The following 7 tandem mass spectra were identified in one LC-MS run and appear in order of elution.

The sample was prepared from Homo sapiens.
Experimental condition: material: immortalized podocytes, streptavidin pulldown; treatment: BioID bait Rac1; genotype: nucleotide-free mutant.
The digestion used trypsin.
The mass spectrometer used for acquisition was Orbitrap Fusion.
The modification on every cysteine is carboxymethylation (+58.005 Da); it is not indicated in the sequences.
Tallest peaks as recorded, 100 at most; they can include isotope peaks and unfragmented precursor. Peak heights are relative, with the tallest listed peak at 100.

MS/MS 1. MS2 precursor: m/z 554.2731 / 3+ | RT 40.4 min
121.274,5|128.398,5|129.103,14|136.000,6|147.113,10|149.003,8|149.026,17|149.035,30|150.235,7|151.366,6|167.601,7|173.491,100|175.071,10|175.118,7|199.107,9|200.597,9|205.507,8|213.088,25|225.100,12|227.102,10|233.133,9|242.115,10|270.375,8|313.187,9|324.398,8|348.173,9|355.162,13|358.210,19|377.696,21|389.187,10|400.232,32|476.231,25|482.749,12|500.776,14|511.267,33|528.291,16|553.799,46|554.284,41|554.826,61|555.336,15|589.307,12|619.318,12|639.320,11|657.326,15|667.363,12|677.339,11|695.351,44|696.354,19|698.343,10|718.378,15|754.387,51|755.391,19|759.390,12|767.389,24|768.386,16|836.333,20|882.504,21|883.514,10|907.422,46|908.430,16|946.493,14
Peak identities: y1 +R at 175.118, y4 +PAG at 400.232, y5 +Q at 528.291, y6 +E at 657.326, y7 +P at 754.387, y7 2+ at 377.696, b5 at 511.267, b7 +PS at 695.351, b7 2+ at 348.173, b9 +PD at 907.422, y6-H2O at 639.320, b7-H2O at 677.339, internal PEQ at 355.162, b7 isotope at 696.354, y7 isotope at 755.391, b9 isotope at 908.430
First choice: AGRPEPSPDPEQPAGR (good, 90%)
Precursor mass error: +0.6 ppm; Backbone bonds with an ion: 7 of 15; Species: Homo sapiens; Residues whose order the peaks leave open: A1-E5, P6-S7, P8-D9, P13-G15

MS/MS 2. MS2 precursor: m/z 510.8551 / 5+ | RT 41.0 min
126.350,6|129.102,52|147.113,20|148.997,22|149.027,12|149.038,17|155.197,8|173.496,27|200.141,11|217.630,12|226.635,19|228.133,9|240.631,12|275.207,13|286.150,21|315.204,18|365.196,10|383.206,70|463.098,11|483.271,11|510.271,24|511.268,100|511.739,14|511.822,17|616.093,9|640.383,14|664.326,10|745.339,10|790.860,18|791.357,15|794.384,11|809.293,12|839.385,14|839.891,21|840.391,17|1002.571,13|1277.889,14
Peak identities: y1 +K at 147.113, y2 +K at 275.207, y5 +HID at 640.383, y13 2+ at 790.860, y14 2+ +P at 839.385, b2 +ER at 286.150, b3 +P at 383.206, b4 2+ +P at 240.631, y1-H2O at 129.102, b3-H2O at 365.196, y13 2+ isotope at 791.357, y14 2+ isotope at 839.891, y14 2+ 2nd isotope at 840.391
First choice: ERPPPPAKPPPDEEEEDHIDKK (good, 90%)
Precursor mass error: -0.3 ppm; Backbone bonds with an ion: 8 of 21; Species: Homo sapiens; Residues whose order the peaks leave open: E1-R2, P5-K8, P10-D17, H18-D20

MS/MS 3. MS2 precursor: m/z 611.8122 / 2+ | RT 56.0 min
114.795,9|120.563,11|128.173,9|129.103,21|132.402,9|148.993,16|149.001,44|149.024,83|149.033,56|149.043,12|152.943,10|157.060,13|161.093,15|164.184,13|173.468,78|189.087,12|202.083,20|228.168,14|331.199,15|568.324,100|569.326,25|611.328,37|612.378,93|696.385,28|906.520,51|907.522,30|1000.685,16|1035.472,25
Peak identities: y5 at 568.324, y6 +Q at 696.385, y8 +PL at 906.520, b2 +NS at 202.083, y5 isotope at 569.326, y8 isotope at 907.522
First choice: NSDPLQPQAPR (good, 90%)
Precursor mass error: -0.3 ppm; Backbone bonds with an ion: 4 of 10; Species: Homo sapiens; Residues whose order the peaks leave open: N1-S2, P4-L5, P7-R11

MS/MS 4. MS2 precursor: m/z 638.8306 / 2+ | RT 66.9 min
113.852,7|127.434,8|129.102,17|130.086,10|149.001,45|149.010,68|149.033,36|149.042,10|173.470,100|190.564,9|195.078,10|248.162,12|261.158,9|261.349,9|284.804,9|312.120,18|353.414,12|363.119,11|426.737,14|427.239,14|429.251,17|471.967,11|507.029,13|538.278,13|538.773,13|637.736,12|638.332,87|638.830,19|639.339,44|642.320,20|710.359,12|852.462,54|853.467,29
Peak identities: y2 +TK at 248.162, y5 +HQE at 642.320, y7 +PL at 852.462, y7 2+ at 426.737, b3 +(pyro)-QEA at 312.120, y1-H2O at 129.102, y1-NH3 at 130.086, precursor 2+ at 638.830, y7 2+ isotope at 427.239, y7 isotope at 853.467
First choice: (pyro)-QEALPLHQETK (good, 90%)
Precursor mass error: +0.6 ppm; Backbone bonds with an ion: 4 of 10; Species: Homo sapiens; Residues whose order the peaks leave open: Q1-A3, P5-L6, H7-E9, T10-K11

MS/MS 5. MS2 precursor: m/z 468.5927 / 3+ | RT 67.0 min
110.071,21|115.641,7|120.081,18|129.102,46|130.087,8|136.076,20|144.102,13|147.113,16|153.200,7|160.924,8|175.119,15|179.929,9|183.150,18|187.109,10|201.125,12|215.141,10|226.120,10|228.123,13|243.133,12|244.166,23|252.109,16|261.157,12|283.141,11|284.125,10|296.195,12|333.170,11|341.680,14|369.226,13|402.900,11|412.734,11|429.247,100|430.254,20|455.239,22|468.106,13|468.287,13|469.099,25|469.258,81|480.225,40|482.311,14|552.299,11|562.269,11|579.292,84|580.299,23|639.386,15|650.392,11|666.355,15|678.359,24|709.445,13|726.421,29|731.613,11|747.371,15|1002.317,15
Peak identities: y1 +K at 147.113, y2 +N at 261.157, y4 +PA at 429.247, y6 +PI at 639.386, y7 +S at 726.421, b2 +HN at 252.109, b4 +LD at 480.225, b5 +V at 579.292, b6 +V at 678.359, y1-H2O at 129.102, y1-NH3 at 130.087, b5-NH3 at 562.269, internal VS at 187.109, internal PAN at 283.141, Imm-H at 110.071, y4 isotope at 430.254, b5 isotope at 580.299
First choice: HNLDVVSPIPANK (firm, 99%)
Precursor mass error: -0.4 ppm; Backbone bonds with an ion: 8 of 12; Species: Homo sapiens; Residues whose order the peaks leave open: H1-N2, L3-D4, P8-I9, P10-A11

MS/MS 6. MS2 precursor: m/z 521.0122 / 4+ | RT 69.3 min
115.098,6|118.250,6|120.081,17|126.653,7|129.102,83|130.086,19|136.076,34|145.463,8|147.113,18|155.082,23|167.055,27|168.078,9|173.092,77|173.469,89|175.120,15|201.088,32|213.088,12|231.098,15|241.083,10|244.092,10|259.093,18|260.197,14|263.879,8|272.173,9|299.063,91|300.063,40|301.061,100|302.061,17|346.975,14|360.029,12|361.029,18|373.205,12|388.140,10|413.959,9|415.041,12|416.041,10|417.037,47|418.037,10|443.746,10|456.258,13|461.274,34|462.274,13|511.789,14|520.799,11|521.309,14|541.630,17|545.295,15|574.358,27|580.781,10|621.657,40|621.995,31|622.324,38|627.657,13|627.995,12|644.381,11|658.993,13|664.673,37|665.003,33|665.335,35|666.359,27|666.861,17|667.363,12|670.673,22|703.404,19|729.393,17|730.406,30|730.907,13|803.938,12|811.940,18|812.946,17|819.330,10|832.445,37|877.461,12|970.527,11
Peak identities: y1 +K at 147.113, y2 +L at 260.197, y4 +SN at 461.274, y5 +I at 574.358, y6 +E at 703.404, y7 +E at 832.445, y9 2+ +KE at 545.295, y11 2+ +LE at 666.359, y12 2+ +K at 730.406, y13 2+ +Y at 811.940, y13 3+ at 541.630, y15 3+ +EE at 627.657, y16 3+ +E at 670.673, b2 +AE at 201.088, y1-H2O at 129.102, y1-NH3 at 130.086, a2 at 173.092, Imm-Y at 136.076, y4 isotope at 462.274, y15 3+ isotope at 627.995, y11 2+ isotope at 666.861, y11 2+ 2nd isotope at 667.363, y12 2+ isotope at 730.907
First choice: AEEEYKLEKEEEISNLK (firm, 99%)
Precursor mass error: -0.7 ppm; Backbone bonds with an ion: 12 of 16; Species: Homo sapiens; Residues whose order the peaks leave open: L7-E8, K9-E10, S14-N15

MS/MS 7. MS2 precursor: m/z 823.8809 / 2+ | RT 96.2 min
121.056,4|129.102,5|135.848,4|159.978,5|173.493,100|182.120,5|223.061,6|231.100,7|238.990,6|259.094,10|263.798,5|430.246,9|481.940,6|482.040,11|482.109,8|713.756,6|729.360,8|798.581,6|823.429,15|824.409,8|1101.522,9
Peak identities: y3 +PWK at 430.246, y6 +SPD at 729.360, y10 at 1101.522, b2 +EE at 259.094, y1-H2O at 129.102, a2 at 231.100
First choice: EELSSGDSLSPDPWK (good, 90%)
Precursor mass error: +0.1 ppm; Backbone bonds with an ion: 4 of 14; Species: Homo sapiens; Residues whose order the peaks leave open: L3-S5, G6-L9, S10-D12, P13-K15